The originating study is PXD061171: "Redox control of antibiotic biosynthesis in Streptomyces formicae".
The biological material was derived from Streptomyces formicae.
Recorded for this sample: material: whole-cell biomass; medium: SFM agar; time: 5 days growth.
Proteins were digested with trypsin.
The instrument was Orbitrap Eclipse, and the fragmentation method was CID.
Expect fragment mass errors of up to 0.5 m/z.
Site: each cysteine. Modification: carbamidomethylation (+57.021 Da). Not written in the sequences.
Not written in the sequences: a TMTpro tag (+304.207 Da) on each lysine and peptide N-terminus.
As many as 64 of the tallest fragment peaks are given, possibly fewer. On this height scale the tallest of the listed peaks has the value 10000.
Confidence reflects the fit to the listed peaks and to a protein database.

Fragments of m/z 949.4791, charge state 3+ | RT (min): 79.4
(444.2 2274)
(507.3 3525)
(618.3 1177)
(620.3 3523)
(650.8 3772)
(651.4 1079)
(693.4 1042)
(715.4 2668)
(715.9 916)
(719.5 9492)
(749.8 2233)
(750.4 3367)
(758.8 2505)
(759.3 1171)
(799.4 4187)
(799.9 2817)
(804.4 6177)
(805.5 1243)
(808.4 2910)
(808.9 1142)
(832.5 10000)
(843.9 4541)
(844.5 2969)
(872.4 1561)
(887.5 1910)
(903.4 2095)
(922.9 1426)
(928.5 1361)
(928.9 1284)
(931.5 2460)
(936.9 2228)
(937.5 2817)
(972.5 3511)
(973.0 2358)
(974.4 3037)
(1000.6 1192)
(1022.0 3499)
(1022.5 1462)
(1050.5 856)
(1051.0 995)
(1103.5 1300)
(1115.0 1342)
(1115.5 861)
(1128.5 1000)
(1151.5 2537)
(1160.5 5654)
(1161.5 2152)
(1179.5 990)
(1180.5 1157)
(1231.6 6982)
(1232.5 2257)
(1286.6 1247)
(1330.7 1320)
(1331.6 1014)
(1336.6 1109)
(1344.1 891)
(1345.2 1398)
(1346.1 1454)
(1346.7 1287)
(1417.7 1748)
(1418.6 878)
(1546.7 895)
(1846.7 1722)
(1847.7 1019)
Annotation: 444.2: b6++; 618.3: y5; 650.8: b10++; 693.4: b4; 715.4: b11++; 750.4: b5; 758.8: b12++; 799.4: y24+++ or b13-H2O++; 804.4: y7; 805.5: y7 13C; 808.4: b13++; 843.9: b14++; 872.4: b15++; 887.5: b6; 903.4: y8; 936.9: b16++; 972.5: b17++; 974.4: y9; 1000.6: b7; 1022.0: b18++; 1051.0: b19++; 1103.5: y10; 1115.0: b20++; 1160.5: y11; 1161.5: y11 13C; 1179.5: b21++; 1231.6: y12; 1232.5: y12 13C; 1330.7: y13; 1331.6: y13 13C; 1336.6: b24++; 1417.7: y14; 1418.6: y14 13C; 1546.7: y15; 1846.7: y18; 1847.7: y18 13C
Proposed sequence: FGALGHIGQDESVAGEAVGEELNSR
P(correct): 99%
Calculated mass: 2845.4167 Da; Explained intensity: 57%; Backbone bonds with an ion: 17 of 24; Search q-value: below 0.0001; Precursor neutral mass: 2845.415 Da; Residues the ladder does not order: F1-L4, G8-D10, L22-S24